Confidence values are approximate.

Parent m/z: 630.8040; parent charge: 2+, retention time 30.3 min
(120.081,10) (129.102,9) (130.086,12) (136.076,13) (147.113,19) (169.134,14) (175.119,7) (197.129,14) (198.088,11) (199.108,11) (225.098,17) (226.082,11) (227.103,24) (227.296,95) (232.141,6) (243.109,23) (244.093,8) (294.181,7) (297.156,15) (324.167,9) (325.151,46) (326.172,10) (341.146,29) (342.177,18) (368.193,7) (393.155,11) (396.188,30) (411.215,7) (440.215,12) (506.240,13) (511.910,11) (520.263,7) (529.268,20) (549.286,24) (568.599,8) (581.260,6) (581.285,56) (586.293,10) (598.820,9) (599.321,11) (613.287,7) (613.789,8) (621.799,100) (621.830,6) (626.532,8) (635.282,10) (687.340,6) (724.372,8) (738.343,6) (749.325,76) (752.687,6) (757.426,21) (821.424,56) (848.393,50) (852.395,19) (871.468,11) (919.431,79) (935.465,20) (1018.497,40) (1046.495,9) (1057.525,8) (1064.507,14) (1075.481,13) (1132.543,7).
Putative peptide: none found

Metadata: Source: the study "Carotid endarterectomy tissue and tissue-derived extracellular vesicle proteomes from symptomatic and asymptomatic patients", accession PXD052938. organism=Homo sapiens. Digested with trypsin. Setup: Orbitrap Exploris 480, HCD.